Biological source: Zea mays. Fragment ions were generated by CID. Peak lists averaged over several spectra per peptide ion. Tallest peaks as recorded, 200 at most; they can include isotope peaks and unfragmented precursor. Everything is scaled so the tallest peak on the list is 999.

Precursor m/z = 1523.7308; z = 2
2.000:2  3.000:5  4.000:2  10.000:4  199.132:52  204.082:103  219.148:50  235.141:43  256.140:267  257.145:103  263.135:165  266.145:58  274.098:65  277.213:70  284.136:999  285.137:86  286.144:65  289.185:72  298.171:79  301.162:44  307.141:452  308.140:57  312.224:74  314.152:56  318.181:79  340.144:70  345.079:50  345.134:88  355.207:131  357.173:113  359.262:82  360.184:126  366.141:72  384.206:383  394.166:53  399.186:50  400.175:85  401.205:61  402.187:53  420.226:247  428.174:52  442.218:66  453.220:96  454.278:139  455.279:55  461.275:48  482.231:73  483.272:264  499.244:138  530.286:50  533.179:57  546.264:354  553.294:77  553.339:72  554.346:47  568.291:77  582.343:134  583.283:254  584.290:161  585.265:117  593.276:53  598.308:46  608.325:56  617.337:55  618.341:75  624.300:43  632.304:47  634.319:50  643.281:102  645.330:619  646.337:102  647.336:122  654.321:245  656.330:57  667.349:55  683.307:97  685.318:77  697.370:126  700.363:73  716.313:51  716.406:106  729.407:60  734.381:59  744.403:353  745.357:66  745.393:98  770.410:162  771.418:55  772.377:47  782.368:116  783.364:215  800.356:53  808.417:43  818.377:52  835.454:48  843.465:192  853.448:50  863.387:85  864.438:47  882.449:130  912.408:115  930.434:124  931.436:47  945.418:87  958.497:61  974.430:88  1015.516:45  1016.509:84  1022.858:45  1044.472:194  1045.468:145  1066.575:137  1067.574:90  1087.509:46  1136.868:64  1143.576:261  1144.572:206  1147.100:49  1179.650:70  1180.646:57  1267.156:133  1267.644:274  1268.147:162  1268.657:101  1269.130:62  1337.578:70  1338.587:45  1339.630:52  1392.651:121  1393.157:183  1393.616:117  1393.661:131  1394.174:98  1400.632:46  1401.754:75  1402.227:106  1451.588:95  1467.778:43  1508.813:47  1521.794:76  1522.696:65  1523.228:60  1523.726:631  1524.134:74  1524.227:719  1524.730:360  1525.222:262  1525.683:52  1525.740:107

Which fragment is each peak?
y2+ = 307.14, y3+ = 420.23, y4+ = 583.28, y5+ = 654.32, y6+ = 783.36, y7+ = 930.43, y8+ = 1044.47, y11+ = 1451.59, y23++ = 1392.65, b2+ = 263.14, b3+ = 360.18, b4+ = 546.26, b5+ = 645.33, b6+ = 744.40, b7+ = 843.47, b8+ = 958.50, b9+ = 1015.52, b10+ = 1143.58, y7-H2O+ = 912.41, a2+ = 235.14, a5+ = 617.34, a6+ = 716.41, prec++ = 1523.73, internal-VDGQ = 400.18, internal-PLLED = 568.29, y2+ M+1 = 308.14, y4+ M+1 = 584.29, b5+ M+1 = 646.34, y7+ M+1 = 931.44, y8+ M+1 = 1045.47, b10+ M+1 = 1144.57, y23++ M+1 = 1393.16, y23++ M+2 = 1393.66, y23++ M+3 = 1394.17, prec++ M+1 = 1524.23, prec++ M+2 = 1524.73, prec++ M+3 = 1525.22

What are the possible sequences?
YVPWVVVDGQPLLEDYENFEAYIC[Carbamidomethyl]K, probability 99%

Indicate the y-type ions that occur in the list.
y2, y3, y4, y5, y6, y7, y8, y11 and y23.

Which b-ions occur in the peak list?
b2, b3, b4, b5, b6, b7, b8, b9 and b10.

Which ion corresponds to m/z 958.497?
What appears at m/z 958.497 is b8+, namely the first 8 residues (YVPWVVVD), charge 1+.